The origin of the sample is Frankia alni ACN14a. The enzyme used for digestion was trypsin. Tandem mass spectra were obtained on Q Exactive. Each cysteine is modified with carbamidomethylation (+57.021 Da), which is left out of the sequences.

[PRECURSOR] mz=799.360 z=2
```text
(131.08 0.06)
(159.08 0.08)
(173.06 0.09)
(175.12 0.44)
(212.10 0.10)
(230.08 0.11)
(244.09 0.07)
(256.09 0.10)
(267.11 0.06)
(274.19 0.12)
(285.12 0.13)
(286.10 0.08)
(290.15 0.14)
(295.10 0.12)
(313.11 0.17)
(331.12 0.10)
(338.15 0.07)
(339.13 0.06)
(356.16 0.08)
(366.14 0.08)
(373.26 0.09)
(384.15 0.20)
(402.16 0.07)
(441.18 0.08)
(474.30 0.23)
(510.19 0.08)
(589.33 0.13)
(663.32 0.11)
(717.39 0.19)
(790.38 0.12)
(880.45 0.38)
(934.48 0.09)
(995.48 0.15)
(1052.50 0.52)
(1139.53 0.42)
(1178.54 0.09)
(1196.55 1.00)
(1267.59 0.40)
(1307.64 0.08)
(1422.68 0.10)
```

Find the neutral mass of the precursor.
M = (m/z − 1.00728) × 2 = 1596.705 Da.

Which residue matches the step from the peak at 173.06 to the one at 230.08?
The gap is 57.02, which matches glycine (G), residue mass 57.02.

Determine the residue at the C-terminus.
Arginine, i.e. R.

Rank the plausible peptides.
GDGTAGSGDYQDTVVR
Confidence: firm, 99%

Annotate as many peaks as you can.
131.08	GT-CO internal
159.08	GT internal
173.06	b2
175.12	y1
230.08	b3
244.09	QD internal
274.19	y2
313.11	b4-H2O
331.12	b4
373.26	y3
384.15	b5-H2O
402.16	b5
441.18	b6-H2O
474.30	y4
589.33	y5
717.39	y6
880.45	y7
995.48	y8
1052.50	y9
1139.53	y10
1178.54	y11-H2O
1196.55	y11
1267.59	y12

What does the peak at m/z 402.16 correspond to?
m/z 402.16 is identified as b5, representing the first 5 residues (GDGTA), charge 1+.

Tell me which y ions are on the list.
y1, y2, y3, y4, y5, y6, y7, y8, y9, y10, y11 and y12.

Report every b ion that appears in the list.
b2, b3, b4 and b5.

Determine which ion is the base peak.
m/z 1196.55 is identified as y11, representing the last 11 residues (GSGDYQDTVVR), charge 1+.